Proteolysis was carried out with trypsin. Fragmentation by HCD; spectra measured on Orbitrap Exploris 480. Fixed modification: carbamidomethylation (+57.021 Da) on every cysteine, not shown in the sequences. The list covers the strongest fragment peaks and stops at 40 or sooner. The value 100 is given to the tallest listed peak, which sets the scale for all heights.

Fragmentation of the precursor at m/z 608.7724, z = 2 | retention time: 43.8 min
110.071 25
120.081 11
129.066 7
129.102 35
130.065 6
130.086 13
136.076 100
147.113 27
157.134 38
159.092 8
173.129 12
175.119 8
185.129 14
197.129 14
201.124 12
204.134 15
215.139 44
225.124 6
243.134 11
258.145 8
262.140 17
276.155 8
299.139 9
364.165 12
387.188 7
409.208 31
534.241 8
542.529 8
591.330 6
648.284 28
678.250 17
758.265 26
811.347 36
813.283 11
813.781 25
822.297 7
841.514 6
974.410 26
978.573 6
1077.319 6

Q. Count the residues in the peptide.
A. 9 residues in total.

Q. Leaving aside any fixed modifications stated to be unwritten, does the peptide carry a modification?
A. No modification to report.

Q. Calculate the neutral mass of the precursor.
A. Result 1215.530 Da; calc: (m/z − 1.00728) × 2.

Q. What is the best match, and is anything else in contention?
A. ELYYNEEEK
Certainty: confident
Could also be: none found

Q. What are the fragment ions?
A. 147.113 y(1); 276.155 y(2); 534.241 y(4); 648.284 y(5); 811.347 y(6); 974.410 y(7); 243.134 b(2); 129.102 y(1)-18; 130.086 y(1)-17; 258.145 y(2)-18; 387.188 y(3)-18; 225.124 b(2)-18; 215.139 a(2); 136.076 imm. Y

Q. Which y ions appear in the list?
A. y1, y2, y4, y5, y6 and y7.

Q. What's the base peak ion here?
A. m/z 136.076 represents imm. Y, namely the immonium ion of tyrosine.